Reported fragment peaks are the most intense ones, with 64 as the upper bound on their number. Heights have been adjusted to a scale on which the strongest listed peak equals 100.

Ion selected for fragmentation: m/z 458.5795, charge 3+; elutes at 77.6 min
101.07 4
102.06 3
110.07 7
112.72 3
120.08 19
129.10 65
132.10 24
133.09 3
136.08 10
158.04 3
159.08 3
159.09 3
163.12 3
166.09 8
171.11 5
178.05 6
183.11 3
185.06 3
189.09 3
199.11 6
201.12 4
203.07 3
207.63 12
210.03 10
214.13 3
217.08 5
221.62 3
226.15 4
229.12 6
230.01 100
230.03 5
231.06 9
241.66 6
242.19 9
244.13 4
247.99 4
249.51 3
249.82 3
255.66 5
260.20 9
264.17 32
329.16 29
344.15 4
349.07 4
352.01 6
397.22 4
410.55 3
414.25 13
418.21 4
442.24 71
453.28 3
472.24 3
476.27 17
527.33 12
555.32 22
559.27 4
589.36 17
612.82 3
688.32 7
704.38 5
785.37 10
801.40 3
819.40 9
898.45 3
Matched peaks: 442.24 [b4], 329.16 [b3], 132.10 [y1], 555.32 [b5], 476.27 [y4], 589.36 [y5], 414.25 [a4], 527.33 [a5], 785.37 [b7], 819.40 [y7], 704.38 [y6], 344.15 [LDD internal], 472.24 [DDLK internal], 898.45 [b8], 801.40 [y7-H2O], 221.62 [b4++], 214.13 [b2], 612.82 [b11-H2O++], 102.06 [Imm-E]
Peptide call: GRDLLDDLKSEL
Conf.: good, 85%
Other contenders: GRDLIDDLKSEL (speculative, 15%)
Mods: none
Intensity explained: 38%
Cleavages seen: 8 of 11
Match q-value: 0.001
Observed mass: 1372.717 Da

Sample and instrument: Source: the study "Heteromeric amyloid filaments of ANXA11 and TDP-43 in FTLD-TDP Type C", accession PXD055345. The specimen is from Homo sapiens. Experimental condition: material: prefrontal cortex, sarkosyl-insoluble filament extract; clinical group: FTLD-TDP type C; extract: sarkosyl-insoluble, chymotrypsin digest; fraction: 1. Digestion of the proteins employed chymotrypsin. Instrument: Q Exactive Plus (fragmentation by HCD).